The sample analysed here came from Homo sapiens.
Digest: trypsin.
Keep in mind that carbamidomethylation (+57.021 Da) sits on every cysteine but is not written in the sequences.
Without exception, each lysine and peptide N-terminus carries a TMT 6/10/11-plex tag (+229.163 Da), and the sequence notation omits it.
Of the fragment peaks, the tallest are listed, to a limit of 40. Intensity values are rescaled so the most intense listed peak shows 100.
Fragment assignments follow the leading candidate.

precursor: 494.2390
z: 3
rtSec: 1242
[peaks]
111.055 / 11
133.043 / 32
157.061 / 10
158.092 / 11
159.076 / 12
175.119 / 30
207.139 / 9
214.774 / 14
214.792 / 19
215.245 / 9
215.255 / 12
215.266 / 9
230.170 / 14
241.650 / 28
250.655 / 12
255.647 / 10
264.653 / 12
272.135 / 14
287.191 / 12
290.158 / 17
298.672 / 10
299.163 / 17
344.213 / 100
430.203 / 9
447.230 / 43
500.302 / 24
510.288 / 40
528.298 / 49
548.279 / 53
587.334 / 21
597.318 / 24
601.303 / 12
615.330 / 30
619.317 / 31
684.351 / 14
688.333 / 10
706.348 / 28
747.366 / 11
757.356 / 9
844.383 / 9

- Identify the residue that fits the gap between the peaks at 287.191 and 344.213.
  Gap: 57.022 | Match: glycine (G) | Residue mass: 57.021

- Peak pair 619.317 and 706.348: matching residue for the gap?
  For a gap of 87.031, the match is serine (S), with residue mass 87.032.

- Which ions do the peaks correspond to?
  175.119 is y1+ +R, 447.230 is y4+ +GTN, 548.279 is y5+ +T, 619.317 is y6+ +A, 706.348 is y7+ +S, 287.191 is b1+ +G, 344.213 is b2+ +G, 528.298 is b4+ +PS, 615.330 is b5+ +S, 158.092 is y1-NH3+, 272.135 is y2-NH3+, 430.203 is y4-NH3+, 601.303 is y6-H2O+, 688.333 is y7-H2O+, 510.288 is b4-H2O+, 597.318 is b5-H2O+, 757.356 is b6-H2O+, 844.383 is b7-H2O+, 500.302 is a4+, 587.334 is a5+, 159.076 is int SA, 133.043 is immonium C(cam), 230.170 is tag ion

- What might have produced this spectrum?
  GGPSSCSATGTNR, probability 99%

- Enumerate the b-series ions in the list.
  b1, b2, b4 and b5.

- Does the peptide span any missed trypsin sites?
  No site was missed.

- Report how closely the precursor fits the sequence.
  Calculated m/z 494.2386 implies an error of +0.9 ppm.

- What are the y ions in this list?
  y1, y4, y5, y6 and y7.